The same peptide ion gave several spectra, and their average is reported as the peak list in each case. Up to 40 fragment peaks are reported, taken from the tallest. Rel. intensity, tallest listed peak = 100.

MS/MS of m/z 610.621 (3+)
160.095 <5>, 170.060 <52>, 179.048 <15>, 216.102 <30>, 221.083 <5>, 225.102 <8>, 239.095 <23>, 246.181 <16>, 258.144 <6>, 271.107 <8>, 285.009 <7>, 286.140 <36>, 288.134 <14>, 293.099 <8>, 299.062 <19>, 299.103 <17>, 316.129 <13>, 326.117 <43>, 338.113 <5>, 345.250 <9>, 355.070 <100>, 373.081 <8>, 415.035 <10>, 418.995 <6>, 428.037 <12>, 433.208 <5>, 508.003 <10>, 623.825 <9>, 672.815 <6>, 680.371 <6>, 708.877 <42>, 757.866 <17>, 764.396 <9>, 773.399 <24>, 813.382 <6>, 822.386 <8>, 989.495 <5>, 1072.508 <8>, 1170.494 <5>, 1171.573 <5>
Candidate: WEGITRPYS[Phospho]AEDVVK
Certainty: 0.80
Other candidates: WEGIT[Phospho]RPYSAEDVVK (confidence 0.20)
Source protein: Isocitrate lyase (aceA, P0A9G6)
Taxon: Escherichia coli
Assigned peaks (first sequence):
- 246.181: y2
- 345.250: y3
- 672.815: y11^2
- 757.866: y13^2
- 822.386: y14^2
- 316.129: b2
- 1170.494: b9
- 989.495: y9-H3PO4
- 623.825: y11-H3PO4^2
- 680.371: y12-H3PO4^2
- 708.877: y13-H3PO4^2
- 773.399: y14-H3PO4^2
- 813.382: y14-H2O^2
- 288.134: a2

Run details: The sample derives from Escherichia coli. Precursors were fragmented using HCD.